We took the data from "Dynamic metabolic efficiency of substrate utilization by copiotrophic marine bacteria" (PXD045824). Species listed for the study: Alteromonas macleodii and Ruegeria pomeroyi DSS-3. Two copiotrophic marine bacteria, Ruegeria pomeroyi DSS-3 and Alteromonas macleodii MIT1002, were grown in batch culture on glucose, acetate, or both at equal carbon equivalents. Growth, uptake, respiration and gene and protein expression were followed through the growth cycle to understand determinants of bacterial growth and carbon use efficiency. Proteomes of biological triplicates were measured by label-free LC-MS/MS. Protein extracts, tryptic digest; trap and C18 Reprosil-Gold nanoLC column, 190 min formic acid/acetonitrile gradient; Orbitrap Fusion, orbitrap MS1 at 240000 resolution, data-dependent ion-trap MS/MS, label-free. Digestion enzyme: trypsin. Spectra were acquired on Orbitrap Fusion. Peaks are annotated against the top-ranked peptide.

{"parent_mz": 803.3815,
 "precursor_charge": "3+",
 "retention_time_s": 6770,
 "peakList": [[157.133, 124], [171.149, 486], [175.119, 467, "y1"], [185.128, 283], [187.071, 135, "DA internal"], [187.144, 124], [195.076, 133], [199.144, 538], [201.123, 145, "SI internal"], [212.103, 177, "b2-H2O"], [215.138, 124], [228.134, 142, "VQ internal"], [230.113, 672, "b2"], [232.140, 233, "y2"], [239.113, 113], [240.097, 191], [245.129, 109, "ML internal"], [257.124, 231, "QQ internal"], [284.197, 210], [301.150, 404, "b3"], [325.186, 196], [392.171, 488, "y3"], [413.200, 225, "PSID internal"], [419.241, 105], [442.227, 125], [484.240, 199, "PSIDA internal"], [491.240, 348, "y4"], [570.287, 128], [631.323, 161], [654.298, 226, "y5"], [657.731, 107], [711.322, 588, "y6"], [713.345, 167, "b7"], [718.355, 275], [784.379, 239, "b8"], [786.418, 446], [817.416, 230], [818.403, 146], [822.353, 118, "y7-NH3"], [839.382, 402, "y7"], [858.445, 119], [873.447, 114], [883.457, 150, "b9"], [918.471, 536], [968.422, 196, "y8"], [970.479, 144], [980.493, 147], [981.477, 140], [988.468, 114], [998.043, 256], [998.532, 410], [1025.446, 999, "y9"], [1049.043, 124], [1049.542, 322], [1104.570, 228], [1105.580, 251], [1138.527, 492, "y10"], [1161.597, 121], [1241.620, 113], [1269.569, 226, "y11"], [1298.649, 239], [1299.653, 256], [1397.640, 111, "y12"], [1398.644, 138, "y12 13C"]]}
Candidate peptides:
* TQAPSIDAVQQMLGEQGYVC[+57.0215]GR, confident, 99%
Elemental formula: C100H162N30O35S2
Monoisotopic mass: 2407.1260 Da
Precursor error: -1.4 ppm
From protein: AAA+ ATPase domain-containing protein (SPO2646, Q5LQ50)
Position in protein: 2-23